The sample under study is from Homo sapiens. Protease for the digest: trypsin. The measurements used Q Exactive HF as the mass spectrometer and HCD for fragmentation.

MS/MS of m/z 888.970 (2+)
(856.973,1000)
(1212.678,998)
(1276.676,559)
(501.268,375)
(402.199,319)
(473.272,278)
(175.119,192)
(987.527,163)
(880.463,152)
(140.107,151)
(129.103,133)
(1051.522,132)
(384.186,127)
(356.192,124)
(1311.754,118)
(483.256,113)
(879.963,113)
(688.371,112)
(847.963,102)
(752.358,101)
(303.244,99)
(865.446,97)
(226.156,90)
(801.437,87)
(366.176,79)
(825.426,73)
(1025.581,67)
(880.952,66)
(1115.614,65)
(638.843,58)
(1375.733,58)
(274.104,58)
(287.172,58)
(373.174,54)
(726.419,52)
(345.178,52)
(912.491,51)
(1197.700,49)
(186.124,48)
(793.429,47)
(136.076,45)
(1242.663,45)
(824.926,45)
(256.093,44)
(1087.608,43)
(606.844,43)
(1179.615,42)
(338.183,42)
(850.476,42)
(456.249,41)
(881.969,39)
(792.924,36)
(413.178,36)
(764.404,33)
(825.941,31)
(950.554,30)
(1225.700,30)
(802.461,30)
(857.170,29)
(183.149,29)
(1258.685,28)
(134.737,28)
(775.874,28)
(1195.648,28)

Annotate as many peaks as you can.
y1 at 175.119 | y6 at 752.358 | y7 at 865.446 | y8 at 1051.522 | y9 at 1179.615 | y10 at 1276.676 | y10(2+) at 638.843 | y11 at 1375.733 | y11(2+) at 688.371 | y14(2+) at 824.926 | b2 at 186.124 | b3 at 287.172 | b4 at 402.199 | b5 at 501.268 | b7 at 726.419 | b8 at 912.491 | b9 at 1025.581 | b11 at 1225.700 | y8-CH4SO at 987.527 | y10-CH4SO at 1212.678 | y10-H2O at 1258.685 | y10-CH4SO(2+) at 606.844 | b4-H2O at 384.186 | b5-H2O at 483.256 | b14-H2O(2+) at 792.924 | a5 at 473.272 | a11 at 1197.700 | parent-CH4SO(2+) at 856.973 | parent-H2O(2+) at 879.963 | parent-NH3(2+) at 880.463 | int(GTD-H2O) at 256.093 | int(GTD) at 274.104 | int(GTDV) at 373.174 | b14-H2O(2+) 13C at 793.429 | y14(2+) 13C at 825.426

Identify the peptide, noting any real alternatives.
KGTDVPKWISIM[+15.9949]TER (confident, 99%)

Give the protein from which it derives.
Annexin A2 (ANXA2, P07355), residues 206 to 220; it is shared, with other genes numbering 1.

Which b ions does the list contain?
b2, b3, b4, b5, b7, b8, b9 and b11.

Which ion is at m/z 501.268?
Assignment for m/z 501.268: b5, i.e. the first 5 residues (KGTDV), charge 1+.

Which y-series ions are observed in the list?
y1, y6, y7, y8, y9, y10, y11 and y14.